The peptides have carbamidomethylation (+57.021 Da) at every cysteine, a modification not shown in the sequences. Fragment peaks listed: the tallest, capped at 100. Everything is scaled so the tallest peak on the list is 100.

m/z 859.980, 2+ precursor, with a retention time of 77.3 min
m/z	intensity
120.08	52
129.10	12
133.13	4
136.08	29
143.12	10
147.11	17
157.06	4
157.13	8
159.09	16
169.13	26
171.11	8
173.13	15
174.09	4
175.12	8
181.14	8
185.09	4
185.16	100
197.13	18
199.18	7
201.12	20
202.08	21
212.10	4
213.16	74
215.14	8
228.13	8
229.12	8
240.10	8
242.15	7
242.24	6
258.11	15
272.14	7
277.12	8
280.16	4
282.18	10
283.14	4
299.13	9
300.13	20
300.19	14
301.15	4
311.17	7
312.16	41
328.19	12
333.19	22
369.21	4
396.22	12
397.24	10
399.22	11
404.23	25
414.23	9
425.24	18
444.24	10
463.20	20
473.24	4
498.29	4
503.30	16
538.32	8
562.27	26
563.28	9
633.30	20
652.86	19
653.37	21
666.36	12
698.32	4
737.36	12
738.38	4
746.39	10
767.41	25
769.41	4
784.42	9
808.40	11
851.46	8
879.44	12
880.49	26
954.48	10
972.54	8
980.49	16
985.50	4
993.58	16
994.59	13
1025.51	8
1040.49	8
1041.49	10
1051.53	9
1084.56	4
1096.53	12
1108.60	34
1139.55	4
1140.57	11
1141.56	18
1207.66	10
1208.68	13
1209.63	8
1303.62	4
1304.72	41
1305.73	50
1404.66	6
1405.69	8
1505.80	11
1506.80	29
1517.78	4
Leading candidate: IVSNPVDILTYVAWK via the M+1 peak, probability 0.90
Modifications: none; Formula: C82H128N18O22; Theoretical neutral mass: 1716.9451 Da; Explained intensity: 52%
Assignments:
- 129.10: y1-H2O+
- 136.08: Y immonium
- 147.11: y1+
- 159.09: W immonium
- 185.16: a2+
- 213.16: b2+
- 282.18: b3-H2O+
- 283.14: int(VSN-H2O)
- 299.13: int(SNP)
- 300.19: b3+
- 301.15: int(VSN)
- 311.17: int(NPV)
- 312.16: int(PVD)
- 328.19: int(VDI)
- 333.19: y2+
- 396.22: b4-H2O+
- 404.23: y3+
- 414.23: b4+
- 425.24: int(PVDI)
- 503.30: y4+
- 538.32: int(PVDIL)
- 652.86: y11++
- 653.37: y11++ iso1
- 666.36: y5+
- 767.41: y6+
- 880.49: y7+
- 993.58: y8+
- 1108.60: y9+
- 1207.66: y10+
- 1304.72: y11+
- 1305.73: y11+ iso1
- 1505.80: y13+
- 1506.80: y13+ iso1

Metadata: Sampled organism(s): Homo sapiens. Recorded for this sample: strain: HCA2-hTert; material: primary fibroblasts; genotype: ATG5 knockout; treatment: heavy SILAC labeling (13C6 Arg, 13C6 Lys); time: 4 days of labeling; medium: SILAC MEM with 15% dialyzed FBS; setting: confluent quiescent culture; fraction: 7. Precursors were fragmented using HCD.